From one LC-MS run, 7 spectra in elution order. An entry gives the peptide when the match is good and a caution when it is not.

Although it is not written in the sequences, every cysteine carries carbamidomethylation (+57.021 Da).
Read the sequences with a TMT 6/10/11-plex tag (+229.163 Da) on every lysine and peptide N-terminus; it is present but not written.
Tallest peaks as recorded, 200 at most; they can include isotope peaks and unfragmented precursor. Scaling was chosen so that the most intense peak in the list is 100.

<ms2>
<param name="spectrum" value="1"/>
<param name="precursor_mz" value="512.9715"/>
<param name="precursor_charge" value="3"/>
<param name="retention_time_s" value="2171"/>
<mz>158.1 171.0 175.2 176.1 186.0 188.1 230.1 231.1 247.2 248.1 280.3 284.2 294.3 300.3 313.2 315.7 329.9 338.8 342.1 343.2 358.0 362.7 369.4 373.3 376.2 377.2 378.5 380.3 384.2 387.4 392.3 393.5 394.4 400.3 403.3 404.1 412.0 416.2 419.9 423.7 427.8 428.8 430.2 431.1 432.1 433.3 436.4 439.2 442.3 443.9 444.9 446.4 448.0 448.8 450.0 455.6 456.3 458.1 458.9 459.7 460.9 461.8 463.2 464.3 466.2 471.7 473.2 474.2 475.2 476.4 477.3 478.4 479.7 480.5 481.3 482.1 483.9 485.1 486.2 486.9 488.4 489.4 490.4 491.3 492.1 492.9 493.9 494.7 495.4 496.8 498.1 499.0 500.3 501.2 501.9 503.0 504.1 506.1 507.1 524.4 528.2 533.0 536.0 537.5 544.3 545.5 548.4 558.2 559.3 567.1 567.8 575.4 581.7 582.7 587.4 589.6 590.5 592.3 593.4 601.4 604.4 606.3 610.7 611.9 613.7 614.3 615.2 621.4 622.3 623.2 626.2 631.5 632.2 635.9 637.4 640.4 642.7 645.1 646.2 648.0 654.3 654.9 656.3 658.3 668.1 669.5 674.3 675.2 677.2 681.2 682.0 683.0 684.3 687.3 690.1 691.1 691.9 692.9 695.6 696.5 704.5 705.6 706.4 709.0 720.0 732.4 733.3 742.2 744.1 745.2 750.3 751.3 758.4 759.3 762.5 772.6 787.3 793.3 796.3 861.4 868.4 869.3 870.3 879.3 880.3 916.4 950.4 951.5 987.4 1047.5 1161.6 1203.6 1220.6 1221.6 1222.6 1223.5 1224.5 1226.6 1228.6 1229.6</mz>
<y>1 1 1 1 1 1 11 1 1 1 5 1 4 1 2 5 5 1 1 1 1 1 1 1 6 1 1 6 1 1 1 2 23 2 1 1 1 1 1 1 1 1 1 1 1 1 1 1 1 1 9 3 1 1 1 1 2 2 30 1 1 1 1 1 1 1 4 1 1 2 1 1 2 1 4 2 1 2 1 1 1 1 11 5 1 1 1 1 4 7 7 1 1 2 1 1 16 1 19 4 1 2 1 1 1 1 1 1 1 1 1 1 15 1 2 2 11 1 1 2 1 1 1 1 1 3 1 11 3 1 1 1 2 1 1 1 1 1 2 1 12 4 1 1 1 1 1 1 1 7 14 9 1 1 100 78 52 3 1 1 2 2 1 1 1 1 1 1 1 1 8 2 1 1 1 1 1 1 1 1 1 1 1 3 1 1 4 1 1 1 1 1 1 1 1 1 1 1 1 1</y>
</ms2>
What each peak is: 294.3 [b1(2+)]; 329.9 [b2(2+)]; 376.2 [y1]; 377.2 [y1 isotope]; 394.4 [b3(2+)]; 458.9 [b4(2+)]; 473.2 [y2-NH3]; 474.2 [y2-NH3 isotope]; 490.4 [y2]; 507.1 [p-H2O(3+)]; 524.4 [b5(2+)]; 581.7 [b6(2+)]; 621.4 [y3]; 622.3 [y3 isotope]; 750.3 [y4]; 751.3 [y4 isotope]; 879.3 [y5]; 880.3 [y5 isotope]; 950.4 [y6]; 951.5 [y6 isotope]
First choice: KAEEMNK
Confidence in the match: 0.99

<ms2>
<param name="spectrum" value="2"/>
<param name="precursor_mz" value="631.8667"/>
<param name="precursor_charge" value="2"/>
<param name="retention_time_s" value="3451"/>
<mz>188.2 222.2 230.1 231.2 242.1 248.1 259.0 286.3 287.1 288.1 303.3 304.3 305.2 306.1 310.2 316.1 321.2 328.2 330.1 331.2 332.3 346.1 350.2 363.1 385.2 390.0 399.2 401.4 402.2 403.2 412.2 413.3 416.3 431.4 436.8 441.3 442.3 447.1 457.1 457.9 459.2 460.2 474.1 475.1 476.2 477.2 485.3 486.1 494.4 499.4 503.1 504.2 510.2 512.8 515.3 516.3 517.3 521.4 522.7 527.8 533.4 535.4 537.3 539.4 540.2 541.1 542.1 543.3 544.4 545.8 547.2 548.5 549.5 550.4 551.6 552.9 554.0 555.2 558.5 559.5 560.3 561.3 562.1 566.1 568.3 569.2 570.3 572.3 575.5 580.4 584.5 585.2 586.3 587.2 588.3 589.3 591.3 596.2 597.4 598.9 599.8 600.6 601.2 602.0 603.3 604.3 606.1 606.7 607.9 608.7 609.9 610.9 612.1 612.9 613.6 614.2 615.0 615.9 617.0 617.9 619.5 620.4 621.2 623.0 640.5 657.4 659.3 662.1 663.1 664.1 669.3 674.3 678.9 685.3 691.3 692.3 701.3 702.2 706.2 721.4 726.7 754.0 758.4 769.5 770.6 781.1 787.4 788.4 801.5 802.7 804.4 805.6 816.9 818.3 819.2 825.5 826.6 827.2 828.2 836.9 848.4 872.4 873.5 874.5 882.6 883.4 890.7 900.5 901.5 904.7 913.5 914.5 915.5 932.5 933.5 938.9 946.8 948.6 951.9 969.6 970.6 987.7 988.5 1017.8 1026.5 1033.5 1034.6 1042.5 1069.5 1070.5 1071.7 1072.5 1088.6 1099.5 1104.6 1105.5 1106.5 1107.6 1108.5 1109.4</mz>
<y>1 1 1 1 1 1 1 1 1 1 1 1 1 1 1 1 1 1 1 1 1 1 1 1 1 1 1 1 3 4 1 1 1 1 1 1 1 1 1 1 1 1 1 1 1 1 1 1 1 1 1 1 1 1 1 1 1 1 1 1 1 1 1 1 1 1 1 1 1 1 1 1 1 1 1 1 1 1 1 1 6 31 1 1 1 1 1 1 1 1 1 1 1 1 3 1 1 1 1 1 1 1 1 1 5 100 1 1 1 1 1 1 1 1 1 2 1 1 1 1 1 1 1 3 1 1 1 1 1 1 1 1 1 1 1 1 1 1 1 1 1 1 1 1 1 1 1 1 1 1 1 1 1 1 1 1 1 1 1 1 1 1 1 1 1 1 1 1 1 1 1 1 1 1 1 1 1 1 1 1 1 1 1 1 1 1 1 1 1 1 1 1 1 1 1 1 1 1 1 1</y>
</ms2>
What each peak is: 403.2 [y7(2+)]; 604.3 [y5]; 623.0 [p-H2O(2+)]
First choice: TQLSQLSTR
Confidence in the match: 0.70

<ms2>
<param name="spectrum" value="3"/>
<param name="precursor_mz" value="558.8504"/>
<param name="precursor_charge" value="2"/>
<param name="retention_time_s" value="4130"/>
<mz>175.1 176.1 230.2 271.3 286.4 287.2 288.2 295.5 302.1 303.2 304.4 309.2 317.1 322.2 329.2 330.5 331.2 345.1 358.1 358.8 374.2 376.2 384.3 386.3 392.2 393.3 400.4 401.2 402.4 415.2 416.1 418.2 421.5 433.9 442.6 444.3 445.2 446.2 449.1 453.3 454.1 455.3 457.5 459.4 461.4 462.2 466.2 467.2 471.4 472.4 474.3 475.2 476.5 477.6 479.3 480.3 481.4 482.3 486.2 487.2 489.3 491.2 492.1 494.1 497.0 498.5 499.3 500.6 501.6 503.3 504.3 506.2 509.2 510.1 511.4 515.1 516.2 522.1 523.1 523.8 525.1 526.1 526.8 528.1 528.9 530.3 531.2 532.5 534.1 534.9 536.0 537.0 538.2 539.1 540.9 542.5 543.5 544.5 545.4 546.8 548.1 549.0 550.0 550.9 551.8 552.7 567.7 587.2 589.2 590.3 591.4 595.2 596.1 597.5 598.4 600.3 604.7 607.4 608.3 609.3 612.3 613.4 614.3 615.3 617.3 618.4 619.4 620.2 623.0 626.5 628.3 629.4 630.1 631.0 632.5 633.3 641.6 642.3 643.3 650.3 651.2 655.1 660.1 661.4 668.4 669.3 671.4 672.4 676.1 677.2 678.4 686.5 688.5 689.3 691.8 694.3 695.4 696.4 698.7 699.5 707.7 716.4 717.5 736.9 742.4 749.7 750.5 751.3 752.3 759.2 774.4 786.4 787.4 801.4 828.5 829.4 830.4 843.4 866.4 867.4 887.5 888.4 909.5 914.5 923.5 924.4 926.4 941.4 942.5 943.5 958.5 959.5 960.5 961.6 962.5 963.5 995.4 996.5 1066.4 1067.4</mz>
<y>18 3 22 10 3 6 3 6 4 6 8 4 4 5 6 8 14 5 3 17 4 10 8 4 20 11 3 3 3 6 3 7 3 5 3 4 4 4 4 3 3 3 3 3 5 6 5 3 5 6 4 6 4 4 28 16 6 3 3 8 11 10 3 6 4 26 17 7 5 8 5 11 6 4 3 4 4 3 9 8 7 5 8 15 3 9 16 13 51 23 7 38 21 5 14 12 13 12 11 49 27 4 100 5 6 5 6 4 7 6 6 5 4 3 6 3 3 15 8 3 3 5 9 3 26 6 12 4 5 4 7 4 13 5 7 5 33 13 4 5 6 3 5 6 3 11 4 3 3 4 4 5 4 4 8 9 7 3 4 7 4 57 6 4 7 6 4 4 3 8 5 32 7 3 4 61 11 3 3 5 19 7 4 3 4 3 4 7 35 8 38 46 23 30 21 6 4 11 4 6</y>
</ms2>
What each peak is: 175.1 [y1]; 303.2 [a1]; 331.2 [b1]; 418.2 [b2]; 489.3 [b3]; 550.0 [p-H2O(2+)]; 600.3 [b4-NH3]; 617.3 [b4]; 618.4 [b4 isotope]; 716.4 [b5]; 717.5 [b5 isotope]; 786.4 [y7]; 787.4 [y7 isotope]; 829.4 [b6]; 830.4 [b6 isotope]; 942.5 [b7]; 943.5 [b7 isotope]
First choice: TSAQVLIR
Confidence in the match: 0.98

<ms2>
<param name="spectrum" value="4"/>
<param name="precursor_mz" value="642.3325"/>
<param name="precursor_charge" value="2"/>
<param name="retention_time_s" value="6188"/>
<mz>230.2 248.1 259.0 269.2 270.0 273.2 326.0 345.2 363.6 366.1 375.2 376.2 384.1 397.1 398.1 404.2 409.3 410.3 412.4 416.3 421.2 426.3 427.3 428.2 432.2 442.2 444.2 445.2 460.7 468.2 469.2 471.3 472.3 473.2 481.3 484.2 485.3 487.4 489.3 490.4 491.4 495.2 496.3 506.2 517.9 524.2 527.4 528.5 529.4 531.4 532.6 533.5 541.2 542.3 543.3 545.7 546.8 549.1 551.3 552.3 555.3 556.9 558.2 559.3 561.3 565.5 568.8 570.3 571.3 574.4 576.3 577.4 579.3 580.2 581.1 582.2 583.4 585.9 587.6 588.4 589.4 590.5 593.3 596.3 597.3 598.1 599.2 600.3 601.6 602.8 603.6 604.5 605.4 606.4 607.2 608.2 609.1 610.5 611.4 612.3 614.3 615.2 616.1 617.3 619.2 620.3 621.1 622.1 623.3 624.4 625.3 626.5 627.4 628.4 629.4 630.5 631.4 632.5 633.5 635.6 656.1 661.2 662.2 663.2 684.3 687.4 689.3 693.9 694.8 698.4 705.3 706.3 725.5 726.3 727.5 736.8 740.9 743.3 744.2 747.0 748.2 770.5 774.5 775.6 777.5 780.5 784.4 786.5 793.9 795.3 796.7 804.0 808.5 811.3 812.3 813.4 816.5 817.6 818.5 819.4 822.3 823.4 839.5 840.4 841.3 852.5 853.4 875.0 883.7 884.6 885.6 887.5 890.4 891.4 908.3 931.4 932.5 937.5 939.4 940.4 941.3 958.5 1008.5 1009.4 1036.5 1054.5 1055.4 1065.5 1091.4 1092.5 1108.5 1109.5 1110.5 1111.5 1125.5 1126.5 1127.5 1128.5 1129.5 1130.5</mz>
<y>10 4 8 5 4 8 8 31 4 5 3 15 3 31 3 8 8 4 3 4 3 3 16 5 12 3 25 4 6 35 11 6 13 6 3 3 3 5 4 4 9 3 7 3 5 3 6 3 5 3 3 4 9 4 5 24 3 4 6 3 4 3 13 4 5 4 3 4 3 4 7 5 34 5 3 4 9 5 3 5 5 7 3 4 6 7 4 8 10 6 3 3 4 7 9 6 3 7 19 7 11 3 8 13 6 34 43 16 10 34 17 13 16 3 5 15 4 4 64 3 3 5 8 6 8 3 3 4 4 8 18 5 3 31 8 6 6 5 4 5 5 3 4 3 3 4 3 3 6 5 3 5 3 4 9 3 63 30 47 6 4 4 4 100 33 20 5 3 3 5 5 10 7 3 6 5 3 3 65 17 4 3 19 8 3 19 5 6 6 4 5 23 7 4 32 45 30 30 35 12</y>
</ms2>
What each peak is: 345.2 [b1]; 404.2 [a2]; 432.2 [b2]; 444.2 [y4]; 445.2 [y4 isotope]; 541.2 [y5-NH3]; 542.3 [y5-NH3 isotope]; 551.3 [a3]; 558.2 [y5]; 559.3 [y5 isotope]; 561.3 [b3-H2O]; 579.3 [b3]; 580.2 [b3 isotope]; 633.5 [p-H2O(2+)]; 705.3 [y6]; 706.3 [y6 isotope]; 726.3 [b4]; 727.5 [b4 isotope]; 812.3 [a5]; 822.3 [b5-H2O]; 823.4 [b5-NH3]; 840.4 [b5]; 841.3 [b5 isotope]; 852.5 [y7]; 853.4 [y7 isotope]; 937.5 [b6]; 939.4 [y8]; 940.4 [y8 isotope]; 1008.5 [b7]; 1009.4 [b7 isotope]; 1109.5 [b8]; 1110.5 [b8 isotope]
First choice: DSFFNPATR
Confidence in the match: 0.99

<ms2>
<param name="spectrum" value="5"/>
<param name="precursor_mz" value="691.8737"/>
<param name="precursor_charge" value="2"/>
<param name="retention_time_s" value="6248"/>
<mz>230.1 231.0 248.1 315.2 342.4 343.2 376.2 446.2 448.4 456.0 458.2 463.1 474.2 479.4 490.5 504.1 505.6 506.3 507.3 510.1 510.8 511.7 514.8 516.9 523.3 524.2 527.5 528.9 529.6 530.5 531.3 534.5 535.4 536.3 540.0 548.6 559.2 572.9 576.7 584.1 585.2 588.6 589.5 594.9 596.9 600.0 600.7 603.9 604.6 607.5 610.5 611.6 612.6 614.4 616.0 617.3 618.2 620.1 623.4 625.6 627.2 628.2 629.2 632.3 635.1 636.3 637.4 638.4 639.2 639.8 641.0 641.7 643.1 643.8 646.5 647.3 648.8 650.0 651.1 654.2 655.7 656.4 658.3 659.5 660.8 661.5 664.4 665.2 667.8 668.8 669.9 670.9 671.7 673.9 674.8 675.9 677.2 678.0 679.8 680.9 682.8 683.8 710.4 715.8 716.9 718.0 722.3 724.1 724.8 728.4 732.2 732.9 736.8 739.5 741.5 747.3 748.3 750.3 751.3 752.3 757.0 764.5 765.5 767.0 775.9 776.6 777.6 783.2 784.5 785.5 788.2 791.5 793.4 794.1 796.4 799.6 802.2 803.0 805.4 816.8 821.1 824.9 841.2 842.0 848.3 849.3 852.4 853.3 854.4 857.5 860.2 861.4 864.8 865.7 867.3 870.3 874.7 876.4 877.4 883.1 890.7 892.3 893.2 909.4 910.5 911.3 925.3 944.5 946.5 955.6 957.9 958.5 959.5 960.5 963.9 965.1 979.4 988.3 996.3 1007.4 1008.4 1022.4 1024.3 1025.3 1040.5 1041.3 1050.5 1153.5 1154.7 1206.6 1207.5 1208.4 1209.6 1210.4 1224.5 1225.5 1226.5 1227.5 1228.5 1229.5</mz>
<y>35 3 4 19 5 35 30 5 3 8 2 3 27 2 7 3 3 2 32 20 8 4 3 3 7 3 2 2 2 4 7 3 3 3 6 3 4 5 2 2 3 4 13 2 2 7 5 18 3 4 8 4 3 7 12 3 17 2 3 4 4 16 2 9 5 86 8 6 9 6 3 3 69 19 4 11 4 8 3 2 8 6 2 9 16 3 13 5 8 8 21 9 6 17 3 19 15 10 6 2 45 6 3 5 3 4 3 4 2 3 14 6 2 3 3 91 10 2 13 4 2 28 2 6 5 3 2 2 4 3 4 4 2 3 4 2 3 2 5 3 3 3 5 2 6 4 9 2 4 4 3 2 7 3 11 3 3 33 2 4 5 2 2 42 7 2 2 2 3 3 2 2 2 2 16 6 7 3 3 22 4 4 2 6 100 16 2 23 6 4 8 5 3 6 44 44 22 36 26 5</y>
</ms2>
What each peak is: 315.2 [a1]; 343.2 [b1]; 376.2 [y1 or y4(2+)]; 474.2 [b2]; 507.3 [y2]; 531.3 [b3]; 632.3 [b4]; 636.3 [y3]; 637.4 [y3 isotope]; 682.8 [p-H2O(2+)]; 747.3 [b5]; 748.3 [b5 isotope]; 751.3 [y4]; 752.3 [y4 isotope]; 852.4 [y5]; 853.3 [y5 isotope]; 876.4 [b6]; 877.4 [b6 isotope]; 909.4 [y6]; 910.5 [y6 isotope]; 1007.4 [b7]; 1008.4 [b7 isotope]; 1022.4 [y7-H2O]; 1040.5 [y7]; 1041.3 [y7 isotope]
First choice: IMGTDEMK
Confidence in the match: 0.99

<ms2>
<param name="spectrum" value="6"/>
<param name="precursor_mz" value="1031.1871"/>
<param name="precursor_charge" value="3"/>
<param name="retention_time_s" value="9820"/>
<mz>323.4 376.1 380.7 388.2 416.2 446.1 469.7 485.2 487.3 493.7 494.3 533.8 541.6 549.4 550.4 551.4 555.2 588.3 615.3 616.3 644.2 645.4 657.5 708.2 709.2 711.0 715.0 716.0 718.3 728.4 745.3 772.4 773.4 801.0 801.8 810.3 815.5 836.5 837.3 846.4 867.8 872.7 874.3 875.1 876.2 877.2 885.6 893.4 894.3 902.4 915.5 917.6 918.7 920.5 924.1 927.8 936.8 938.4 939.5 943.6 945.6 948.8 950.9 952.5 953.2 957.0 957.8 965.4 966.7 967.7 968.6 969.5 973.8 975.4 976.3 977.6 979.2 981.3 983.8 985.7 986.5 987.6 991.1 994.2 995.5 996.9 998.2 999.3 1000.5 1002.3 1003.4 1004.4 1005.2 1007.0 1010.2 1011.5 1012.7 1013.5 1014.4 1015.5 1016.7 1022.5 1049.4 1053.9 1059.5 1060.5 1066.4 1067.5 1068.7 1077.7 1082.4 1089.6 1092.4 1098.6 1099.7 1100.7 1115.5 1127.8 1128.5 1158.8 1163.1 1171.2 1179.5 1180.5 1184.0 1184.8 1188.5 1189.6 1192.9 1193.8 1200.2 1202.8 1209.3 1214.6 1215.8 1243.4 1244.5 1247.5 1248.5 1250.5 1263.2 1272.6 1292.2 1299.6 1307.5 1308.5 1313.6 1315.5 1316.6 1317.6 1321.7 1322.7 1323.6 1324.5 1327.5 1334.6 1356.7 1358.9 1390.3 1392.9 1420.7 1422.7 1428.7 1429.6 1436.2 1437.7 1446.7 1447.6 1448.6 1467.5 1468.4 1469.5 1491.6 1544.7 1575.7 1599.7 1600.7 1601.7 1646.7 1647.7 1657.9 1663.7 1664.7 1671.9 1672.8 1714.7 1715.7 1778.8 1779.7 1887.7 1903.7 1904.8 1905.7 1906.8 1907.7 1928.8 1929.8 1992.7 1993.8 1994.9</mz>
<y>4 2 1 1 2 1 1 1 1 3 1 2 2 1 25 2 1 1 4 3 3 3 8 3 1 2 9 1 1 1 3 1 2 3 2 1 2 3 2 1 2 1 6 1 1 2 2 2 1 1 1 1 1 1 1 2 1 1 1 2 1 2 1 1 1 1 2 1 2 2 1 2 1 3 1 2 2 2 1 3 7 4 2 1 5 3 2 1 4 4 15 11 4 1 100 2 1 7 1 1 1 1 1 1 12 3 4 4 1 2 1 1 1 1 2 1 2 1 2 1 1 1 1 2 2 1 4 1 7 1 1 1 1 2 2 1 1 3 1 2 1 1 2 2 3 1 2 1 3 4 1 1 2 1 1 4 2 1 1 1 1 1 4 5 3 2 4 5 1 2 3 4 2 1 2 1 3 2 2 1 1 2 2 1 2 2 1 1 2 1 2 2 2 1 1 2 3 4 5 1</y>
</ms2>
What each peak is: 323.4 [y3(2+)]; 493.7 [y6(2+)]; 550.4 [y7(2+)]; 645.4 [y3]; 708.2 [b4]; 709.2 [b4 isotope]; 715.0 [y10(2+)]; 801.0 [y12(2+)]; 836.5 [y13(2+)]; 969.5 [y6-NH3]; 986.5 [y6]; 987.6 [y6 isotope]; 996.9 [b16(2+)]; 1013.5 [y16(2+)]; 1066.4 [b7]; 1192.9 [y19(2+)]; 1214.6 [y8]; 1215.8 [y8 isotope]; 1307.5 [b9]; 1308.5 [b9 isotope]; 1428.7 [y10]; 1429.6 [y10 isotope]; 1491.6 [b11]; 1600.7 [y12]; 1601.7 [y12 isotope]; 1646.7 [b13-NH3]; 1647.7 [b13-NH3 isotope]; 1992.7 [b16]; 1993.8 [b16 isotope]
First choice: SEM[+15.9949]DETQIQLAGDDVDLPEDLRK
Confidence in the match: 0.99

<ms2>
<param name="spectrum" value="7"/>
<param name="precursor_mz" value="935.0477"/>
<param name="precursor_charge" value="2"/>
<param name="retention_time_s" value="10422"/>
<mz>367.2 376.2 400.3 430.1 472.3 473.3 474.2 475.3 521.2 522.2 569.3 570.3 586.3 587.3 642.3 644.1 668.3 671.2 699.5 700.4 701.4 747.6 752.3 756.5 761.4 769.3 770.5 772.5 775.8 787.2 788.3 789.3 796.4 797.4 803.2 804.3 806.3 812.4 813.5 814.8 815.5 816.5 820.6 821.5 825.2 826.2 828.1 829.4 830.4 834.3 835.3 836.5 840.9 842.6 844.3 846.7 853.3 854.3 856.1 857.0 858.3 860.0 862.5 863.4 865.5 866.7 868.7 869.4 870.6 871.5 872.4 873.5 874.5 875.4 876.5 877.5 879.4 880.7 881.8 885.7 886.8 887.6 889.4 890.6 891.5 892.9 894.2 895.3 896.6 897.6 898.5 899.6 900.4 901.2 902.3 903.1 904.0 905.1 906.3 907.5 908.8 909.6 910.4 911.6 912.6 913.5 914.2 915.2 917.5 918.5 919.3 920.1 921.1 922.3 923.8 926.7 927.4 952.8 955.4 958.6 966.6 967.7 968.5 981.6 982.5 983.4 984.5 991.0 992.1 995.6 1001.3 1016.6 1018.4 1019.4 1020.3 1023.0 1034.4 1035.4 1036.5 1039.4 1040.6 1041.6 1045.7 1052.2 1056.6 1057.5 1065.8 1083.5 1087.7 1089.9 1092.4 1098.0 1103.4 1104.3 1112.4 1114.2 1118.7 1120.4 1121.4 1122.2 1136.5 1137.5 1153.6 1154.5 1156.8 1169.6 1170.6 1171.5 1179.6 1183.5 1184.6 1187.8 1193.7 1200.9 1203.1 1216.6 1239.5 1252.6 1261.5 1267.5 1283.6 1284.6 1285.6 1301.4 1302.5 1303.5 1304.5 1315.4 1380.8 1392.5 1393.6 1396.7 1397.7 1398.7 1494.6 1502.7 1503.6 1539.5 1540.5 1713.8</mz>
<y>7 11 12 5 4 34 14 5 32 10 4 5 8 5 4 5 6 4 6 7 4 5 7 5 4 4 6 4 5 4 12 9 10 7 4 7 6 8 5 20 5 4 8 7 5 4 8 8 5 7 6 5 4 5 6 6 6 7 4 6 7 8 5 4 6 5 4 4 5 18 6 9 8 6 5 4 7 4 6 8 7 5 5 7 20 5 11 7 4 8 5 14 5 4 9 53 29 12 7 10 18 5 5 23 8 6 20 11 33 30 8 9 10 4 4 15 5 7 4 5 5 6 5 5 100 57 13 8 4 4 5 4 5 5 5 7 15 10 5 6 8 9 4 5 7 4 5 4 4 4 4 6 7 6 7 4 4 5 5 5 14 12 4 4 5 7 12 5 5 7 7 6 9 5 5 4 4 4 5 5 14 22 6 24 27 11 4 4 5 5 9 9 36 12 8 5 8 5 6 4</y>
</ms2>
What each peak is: 376.2 [y1]; 472.3 [b2]; 473.3 [y2]; 474.2 [y2 isotope]; 586.3 [y3 or b3]; 700.4 [y4]; 701.4 [y4 isotope]; 796.4 [b5-NH3]; 829.4 [y5]; 830.4 [y5 isotope]; 927.4 [b6]; 1040.6 [b7]; 1056.6 [y7]; 1057.5 [y7 isotope]; 1169.6 [b8]; 1170.6 [y8]; 1171.5 [y8 isotope]; 1283.6 [y9 or b9]; 1396.7 [b10]; 1397.7 [y10]; 1398.7 [y10 isotope]
First choice: ELNLNNIENIPK
Confidence in the match: 0.90

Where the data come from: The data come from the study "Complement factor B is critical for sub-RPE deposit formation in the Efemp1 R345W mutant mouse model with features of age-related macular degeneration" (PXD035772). Sample: Mus musculus. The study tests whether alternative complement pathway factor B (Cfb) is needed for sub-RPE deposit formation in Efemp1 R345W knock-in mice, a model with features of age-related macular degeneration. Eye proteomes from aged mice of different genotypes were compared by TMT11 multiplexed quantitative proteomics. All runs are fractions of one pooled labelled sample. Cleavage enzyme: trypsin. Instrument used: Orbitrap Fusion Lumos. Fragmentation used: CID. Fragment tolerance: 0.5 m/z.